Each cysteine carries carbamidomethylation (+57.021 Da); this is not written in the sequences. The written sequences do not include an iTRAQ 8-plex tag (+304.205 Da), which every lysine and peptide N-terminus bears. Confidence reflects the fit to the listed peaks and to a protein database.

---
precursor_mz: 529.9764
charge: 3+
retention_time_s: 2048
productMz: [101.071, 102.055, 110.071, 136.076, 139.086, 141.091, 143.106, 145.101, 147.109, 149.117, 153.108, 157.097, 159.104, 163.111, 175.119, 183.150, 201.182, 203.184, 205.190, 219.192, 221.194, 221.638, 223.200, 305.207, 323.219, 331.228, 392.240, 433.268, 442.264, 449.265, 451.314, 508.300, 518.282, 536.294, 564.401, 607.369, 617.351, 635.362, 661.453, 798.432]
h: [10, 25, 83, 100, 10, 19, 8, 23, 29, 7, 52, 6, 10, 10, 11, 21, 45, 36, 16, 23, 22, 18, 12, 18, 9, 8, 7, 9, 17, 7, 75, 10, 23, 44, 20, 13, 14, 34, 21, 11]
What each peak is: 451.314 [y1 +K], 564.401 [y2 +L], 661.453 [y3 +P], 331.228 [y3++], 392.240 [b1 +S], 449.265 [b2 +G], 536.294 [b3 +S], 635.362 [b4 +V], 798.432 [b5 +Y], 518.282 [b3-H2O], 617.351 [b4-H2O], 508.300 [a3], 607.369 [a4], 102.055 [immonium E], 136.076 [immonium Y]
Peptide call: SGSVYEPLK 99%
Modified residues: only the fixed ones
Elemental formula: C58[13C]14H118N16[15N]2O21
Theoretical neutral mass: 1586.9129 Da
Mass error: -3.5 ppm
Intensity explained: 44%
Neutral mass: 1586.907 Da
Residues whose order the peaks leave open: none

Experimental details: The sample analysed here came from Capra hircus. Sample details: strain: Anhui white goat; material: ovary; itraq mix: prepubertal and pubertal ovaries. The digesting enzyme was trypsin. Instrument: Q Exactive HF.